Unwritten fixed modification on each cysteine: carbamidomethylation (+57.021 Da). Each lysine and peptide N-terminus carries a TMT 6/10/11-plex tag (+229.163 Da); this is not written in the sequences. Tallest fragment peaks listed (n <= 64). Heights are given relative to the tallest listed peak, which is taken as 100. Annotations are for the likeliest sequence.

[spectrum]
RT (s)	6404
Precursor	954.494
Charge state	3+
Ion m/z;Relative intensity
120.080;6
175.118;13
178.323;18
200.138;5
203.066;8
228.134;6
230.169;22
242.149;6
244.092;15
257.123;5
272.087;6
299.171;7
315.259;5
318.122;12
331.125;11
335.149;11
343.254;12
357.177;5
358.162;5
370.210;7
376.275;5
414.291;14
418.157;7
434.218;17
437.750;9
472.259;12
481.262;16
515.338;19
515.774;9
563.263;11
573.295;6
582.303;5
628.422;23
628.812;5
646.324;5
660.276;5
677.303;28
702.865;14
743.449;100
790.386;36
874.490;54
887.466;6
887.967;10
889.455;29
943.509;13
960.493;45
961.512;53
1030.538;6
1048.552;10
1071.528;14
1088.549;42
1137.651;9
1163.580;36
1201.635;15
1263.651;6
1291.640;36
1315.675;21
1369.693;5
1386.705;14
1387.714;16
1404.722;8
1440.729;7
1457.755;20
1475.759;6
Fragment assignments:
175.118 → y1+
200.138 → NL-CO internal
203.066 → SD internal
228.134 → NL internal
230.169 → intact tag
242.149 → QI internal
244.092 → DQ internal
257.123 → AAN internal
299.171 → ANL internal
315.259 → a1+
318.122 → y2-NH3+
331.125 → SDQ internal
335.149 → y2+
343.254 → b1+
357.177 → DQI internal
370.210 → IAAN internal
414.291 → b2+
418.157 → SSDQ internal
434.218 → y3+
515.338 → b3+
563.263 → y4+
628.422 → b4+
660.276 → y5-NH3+
677.303 → y5+
743.449 → b5+
790.386 → y6+
874.490 → b6+
889.455 → y7+
943.509 → b7-H2O+
960.493 → y8+
1030.538 → b8-H2O+
1048.552 → b8+
1071.528 → y9-NH3+
1088.549 → y9+
1163.580 → b9+
1201.635 → y10+
1263.651 → a10+
1291.640 → b10+
1315.675 → y11+
1369.693 → y12-NH3+
1386.705 → y12+
1387.714 → y12+ M+1
1404.722 → b11+
1440.729 → y13-NH3+
1457.755 → y13+
1475.759 → b12+
Assignment: IATLDMSSDQIAANLQAVINEVCR (99%)
Calculated mass: 2860.4626 Da
Backbone bonds with an ion: 22 of 23
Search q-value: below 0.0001
Protein: Large ribosomal subunit protein uL1m (MRPL1, Q9BYD6)
Location: 257-280
Order taken from the database: none

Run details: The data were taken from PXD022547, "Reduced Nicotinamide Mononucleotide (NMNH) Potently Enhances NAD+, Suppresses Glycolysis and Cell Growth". The biological source of the sample is Homo sapiens. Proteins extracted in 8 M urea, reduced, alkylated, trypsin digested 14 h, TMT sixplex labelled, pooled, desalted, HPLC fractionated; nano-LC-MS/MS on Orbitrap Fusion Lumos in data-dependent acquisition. Sample details: material: cultured cells. Digestion of the proteins employed trypsin. For these measurements the instrument was Orbitrap Fusion Lumos and fragmentation was done by HCD.